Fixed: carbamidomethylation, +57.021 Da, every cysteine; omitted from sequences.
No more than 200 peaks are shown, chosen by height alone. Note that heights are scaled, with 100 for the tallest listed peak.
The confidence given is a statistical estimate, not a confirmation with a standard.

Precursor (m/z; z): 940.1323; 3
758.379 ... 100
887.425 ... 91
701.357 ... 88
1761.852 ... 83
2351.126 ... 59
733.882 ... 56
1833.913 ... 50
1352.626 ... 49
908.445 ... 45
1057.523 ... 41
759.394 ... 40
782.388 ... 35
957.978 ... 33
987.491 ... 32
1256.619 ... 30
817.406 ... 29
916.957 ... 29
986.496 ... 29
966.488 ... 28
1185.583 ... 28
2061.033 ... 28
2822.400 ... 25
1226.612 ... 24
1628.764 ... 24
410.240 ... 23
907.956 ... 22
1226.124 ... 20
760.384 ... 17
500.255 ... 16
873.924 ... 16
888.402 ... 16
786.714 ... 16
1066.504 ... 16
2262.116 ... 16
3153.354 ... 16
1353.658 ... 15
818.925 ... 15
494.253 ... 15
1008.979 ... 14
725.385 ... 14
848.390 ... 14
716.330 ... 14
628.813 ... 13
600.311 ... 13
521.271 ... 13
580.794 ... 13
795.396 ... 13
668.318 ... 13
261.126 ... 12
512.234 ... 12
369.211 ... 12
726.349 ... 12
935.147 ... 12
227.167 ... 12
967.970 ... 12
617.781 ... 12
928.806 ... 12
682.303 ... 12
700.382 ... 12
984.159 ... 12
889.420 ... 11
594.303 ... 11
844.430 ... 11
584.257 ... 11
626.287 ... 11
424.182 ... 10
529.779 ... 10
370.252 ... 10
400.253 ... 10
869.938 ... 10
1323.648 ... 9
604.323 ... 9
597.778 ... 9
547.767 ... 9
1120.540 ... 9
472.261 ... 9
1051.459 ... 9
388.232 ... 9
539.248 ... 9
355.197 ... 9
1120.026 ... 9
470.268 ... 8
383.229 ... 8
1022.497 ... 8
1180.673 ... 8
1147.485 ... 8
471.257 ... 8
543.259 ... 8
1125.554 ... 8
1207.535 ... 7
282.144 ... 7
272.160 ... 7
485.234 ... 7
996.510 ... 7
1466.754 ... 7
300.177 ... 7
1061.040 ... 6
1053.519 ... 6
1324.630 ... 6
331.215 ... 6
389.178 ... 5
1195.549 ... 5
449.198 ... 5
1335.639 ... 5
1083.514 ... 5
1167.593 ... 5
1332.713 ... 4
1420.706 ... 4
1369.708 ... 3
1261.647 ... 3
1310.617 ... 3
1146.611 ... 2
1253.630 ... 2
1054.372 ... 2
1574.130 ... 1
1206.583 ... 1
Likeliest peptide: FDYLHATAFQGTPLAQAVEGPSENVR - 99%
Theoretical neutral mass: 2817.3722 Da
Error: +1.0 ppm
Backbone bonds with an ion: 15 of 25
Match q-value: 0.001
Source protein: Cytochrome b-c1 complex subunit 1, mitochondrial (Uqcrc1, Q9CZ13)
Location: 184-209
Precursor neutral mass: 2817.375 Da
Stretches of unproven order: F1-L4, H5-T7, A8-F9, P21-E23, N24-R26
Peak identities: 388.23 [y3+], 701.36 [y6+], 758.38 [y7+], 887.43 [y8+], 986.50 [y9+], 1057.52 [y10+], 1185.58 [y11+], 1256.62 [y12+], 628.81 [y12++], 1369.71 [y13+], 1466.75 [y14+], 733.88 [y14++], 539.25 [b4+], 848.39 [b7+], 1066.50 [b9+], 597.78 [b10++], 626.29 [b11++], 1352.63 [b12+], 817.41 [b15++], 1761.85 [b16+], 916.96 [b17++], 966.49 [b18++], 2061.03 [b19+], 500.26 [y4-NH3+], 485.23 [y9-NH3++], 1167.59 [y11-H2O+], 725.39 [y14-NH3++], 2262.12 [y22-H2O+], 617.78 [b11-NH3++], 716.33 [b13-H2O++], 907.96 [b17-H2O++], 908.45 [b17-NH3++], 957.98 [b18-NH3++], 1022.50 [b19-NH3++], 1324.63 [a12+], 369.21 [GTPL internal], 383.23 [TPLA internal], 410.24 [PLAQ internal], 987.49 [y9+ iso1]

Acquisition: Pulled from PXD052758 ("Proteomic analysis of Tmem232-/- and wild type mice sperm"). The sample derives from Mus musculus. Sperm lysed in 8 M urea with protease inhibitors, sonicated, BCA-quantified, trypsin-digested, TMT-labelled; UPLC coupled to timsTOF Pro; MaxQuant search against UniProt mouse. Conditions of this sample: material: sperm from caudal epididymis; time: 8 weeks old; multiplexed genotypes: Tmem232 knockout and wild type. Digestion: trypsin. Analysis was carried out on timsTOF Pro. Peaks come from MaxQuant's processed lists, in which most multiply charged fragments are given as 1+.